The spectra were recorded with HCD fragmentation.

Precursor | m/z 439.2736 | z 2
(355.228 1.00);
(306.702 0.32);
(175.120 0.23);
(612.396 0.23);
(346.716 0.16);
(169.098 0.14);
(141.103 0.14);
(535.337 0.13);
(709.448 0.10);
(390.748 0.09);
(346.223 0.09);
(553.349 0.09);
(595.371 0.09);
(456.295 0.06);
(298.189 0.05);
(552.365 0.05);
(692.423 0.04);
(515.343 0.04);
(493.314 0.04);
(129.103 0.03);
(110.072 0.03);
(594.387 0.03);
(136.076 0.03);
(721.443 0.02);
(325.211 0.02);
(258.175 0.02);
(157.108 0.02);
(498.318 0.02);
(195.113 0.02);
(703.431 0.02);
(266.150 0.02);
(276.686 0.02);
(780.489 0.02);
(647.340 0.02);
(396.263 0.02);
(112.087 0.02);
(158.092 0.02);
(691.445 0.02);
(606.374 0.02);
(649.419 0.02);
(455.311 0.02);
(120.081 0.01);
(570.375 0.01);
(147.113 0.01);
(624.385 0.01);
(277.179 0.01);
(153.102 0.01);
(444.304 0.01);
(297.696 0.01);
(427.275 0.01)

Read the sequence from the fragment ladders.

Precursor neutral mass is 876.533 Da (m/z 439.2736, charge state 2+).

y series, C-terminal end first, starting from the mass of water plus a proton (19.018):
y1 175.120: +156.102 = R
y3 444.304: +269.184 = a mass that would fit L/I + R
y4 515.343: +71.039 = A
y5 612.396: +97.053 = P
y6 709.448: +97.052 = P
y7 780.489: +71.041 = A
Whole peptide (MH+) minus the last y ion: 97.05 = P

Series: b; read from: N-terminus; start: a proton (1.007):
b2 169.098: +168.091 = a mass that would fit A + P
b3 266.150: +97.052 = P
b ion 703.431: +437.281 = a gap of unknown composition
Delta mass, final b ion to full peptide (MH+ minus water): 156.10 = R

That gives PAPPA[269.184 Da]R; these steps do not settle the rest.

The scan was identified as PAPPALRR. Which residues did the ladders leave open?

LR weighs 269.185, for the gap of 269.184.
The peptide's calculated mass is 876.529 Da.

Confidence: near certain, 99%
Assignments: 175.120 is y(1), 444.304 is y(3), 515.343 is y(4), 258.175 is y(4)(2+), 612.396 is y(5), 306.702 is y(5)(2+), 709.448 is y(6), 355.228 is y(6)(2+), 780.489 is y(7), 390.748 is y(7)(2+), 169.098 is b(2), 266.150 is b(3), 703.431 is b(7), 157.108 is y(1)-H2O, 158.092 is y(1)-NH3, 427.275 is y(3)-NH3, 498.318 is y(4)-NH3, 595.371 is y(5)-NH3, 298.189 is y(5)-NH3(2+), 692.423 is y(6)-NH3, 346.716 is y(6)-NH3(2+), 141.103 is a(2), 195.113 is internal PP, 535.337 is internal PPALR, 112.087 is Imm-R-NH3